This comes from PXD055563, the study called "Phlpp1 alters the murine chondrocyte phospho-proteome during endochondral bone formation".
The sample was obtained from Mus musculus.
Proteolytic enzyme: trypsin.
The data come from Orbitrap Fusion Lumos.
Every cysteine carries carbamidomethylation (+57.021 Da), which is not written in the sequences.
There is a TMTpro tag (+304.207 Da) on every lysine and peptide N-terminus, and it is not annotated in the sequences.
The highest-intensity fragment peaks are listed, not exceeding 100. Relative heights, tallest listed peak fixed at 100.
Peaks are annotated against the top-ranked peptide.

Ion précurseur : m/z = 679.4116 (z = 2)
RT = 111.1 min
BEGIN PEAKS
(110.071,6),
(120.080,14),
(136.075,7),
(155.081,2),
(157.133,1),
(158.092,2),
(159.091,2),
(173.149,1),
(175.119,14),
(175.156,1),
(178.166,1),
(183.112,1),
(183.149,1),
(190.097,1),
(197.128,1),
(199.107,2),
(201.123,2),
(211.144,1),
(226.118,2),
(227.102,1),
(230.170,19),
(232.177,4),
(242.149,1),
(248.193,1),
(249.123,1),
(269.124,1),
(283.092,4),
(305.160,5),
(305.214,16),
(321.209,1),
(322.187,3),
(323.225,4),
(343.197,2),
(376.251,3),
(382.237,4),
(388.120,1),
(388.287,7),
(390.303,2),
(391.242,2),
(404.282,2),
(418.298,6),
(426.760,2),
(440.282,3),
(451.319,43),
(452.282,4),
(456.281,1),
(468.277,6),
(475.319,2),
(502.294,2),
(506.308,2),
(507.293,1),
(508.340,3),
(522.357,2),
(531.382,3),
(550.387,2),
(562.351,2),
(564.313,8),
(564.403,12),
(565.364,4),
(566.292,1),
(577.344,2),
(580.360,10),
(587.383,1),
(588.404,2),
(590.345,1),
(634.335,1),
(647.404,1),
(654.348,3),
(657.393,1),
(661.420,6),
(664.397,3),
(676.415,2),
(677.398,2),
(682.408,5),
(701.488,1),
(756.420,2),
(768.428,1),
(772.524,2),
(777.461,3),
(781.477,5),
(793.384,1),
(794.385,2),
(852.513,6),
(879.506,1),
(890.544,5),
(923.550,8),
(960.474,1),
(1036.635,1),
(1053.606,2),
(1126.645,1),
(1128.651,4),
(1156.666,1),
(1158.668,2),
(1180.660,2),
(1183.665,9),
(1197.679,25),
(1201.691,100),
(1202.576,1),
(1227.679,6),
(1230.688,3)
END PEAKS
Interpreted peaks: 120.080 immonium F | 136.075 immonium Y | 158.092 y_1-NH3 | 175.119 y_1 | 305.160 y_2-NH3 | 305.214 intact tag | 322.187 y_2 | 440.282 a_1 | 468.277 b_1 | 506.308 y_4 | 577.344 y_5 | 664.397 b_3-H2O | 676.415 y_6 | 682.408 b_3 | 777.461 y_7 | 781.477 b_4 | 852.513 b_5 | 890.544 y_8 | 923.550 b_6 | 1036.635 b_7
Candidate: YLTVAAIFR - 99%
Molecular formula: C59[13C]7H105N13[15N]2O15
Cleavages seen: 8 of 8
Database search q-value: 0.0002
Neutral mass: 1356.809 Da